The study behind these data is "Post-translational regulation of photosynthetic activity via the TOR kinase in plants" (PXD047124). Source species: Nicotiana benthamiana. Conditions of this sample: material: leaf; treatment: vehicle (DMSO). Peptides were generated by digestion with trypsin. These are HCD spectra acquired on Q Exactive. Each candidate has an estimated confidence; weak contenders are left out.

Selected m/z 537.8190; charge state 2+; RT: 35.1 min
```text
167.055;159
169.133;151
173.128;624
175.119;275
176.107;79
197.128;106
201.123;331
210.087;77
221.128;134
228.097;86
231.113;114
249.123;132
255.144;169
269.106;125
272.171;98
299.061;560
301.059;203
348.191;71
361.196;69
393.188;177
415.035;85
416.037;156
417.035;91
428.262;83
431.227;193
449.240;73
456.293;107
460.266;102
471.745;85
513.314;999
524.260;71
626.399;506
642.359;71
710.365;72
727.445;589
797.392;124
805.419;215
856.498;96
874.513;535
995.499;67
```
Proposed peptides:
#1 SLFTIGALPR, firm, 99%
Mods: none | Theoretical neutral mass: 1073.6233 Da | Precursor error: +0.1 ppm | Intensity explained: 63% | Bond coverage: 7 of 9 | Observed mass: 1073.623 Da
Interpreted peaks:
175.12 → y1
272.17 → y2
456.29 → y4
513.31 → y5
626.40 → y6
727.45 → y7
874.51 → y8
201.12 → b2
348.19 → b3
449.24 → b4
255.14 → y2-NH3
856.50 → y8-H2O
431.23 → b4-H2O
173.13 → a2
221.13 → int FT-CO
231.11 → int FT-H2O
249.12 → int FT